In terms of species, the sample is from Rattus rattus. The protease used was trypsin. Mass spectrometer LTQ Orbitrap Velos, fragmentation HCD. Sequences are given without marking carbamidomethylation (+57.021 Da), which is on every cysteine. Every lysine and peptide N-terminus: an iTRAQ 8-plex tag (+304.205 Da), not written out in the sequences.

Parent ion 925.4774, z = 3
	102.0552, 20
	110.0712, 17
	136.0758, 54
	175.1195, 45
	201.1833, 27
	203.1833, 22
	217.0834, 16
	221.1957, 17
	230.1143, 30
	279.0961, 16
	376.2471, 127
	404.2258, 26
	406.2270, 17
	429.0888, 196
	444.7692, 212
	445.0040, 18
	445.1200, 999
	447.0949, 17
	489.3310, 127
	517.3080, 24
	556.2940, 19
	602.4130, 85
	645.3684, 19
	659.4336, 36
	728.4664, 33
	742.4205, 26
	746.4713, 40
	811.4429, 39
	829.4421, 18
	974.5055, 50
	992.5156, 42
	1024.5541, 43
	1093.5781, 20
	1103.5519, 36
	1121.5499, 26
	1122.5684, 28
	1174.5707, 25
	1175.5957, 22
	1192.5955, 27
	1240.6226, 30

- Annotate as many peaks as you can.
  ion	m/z
y(1)	175.12
y(3)	404.23
y(4)	517.31
y(5)	645.37
y(6)	742.42
y(7)	829.44
y(8)	992.52
y(9)	1121.55
y(10)	1192.60
b(1)	376.25
b(2)	489.33
b(3)	602.41
b(4)	659.43
b(5)	746.47
b(7)	1024.55
b(9)	1240.62
y(7)-18	811.44
y(7)-18^2	406.23
y(8)-18	974.51
y(9)-18	1103.55
y(10)-18	1174.57
b(5)-18	728.47
b(8)-18	1093.58
immonium E	102.06
immonium Y	136.08
y(9)+i	1122.57

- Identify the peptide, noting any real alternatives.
  AILGSYDSELTQAEYSPQLTQR
Chance of being right: 0.99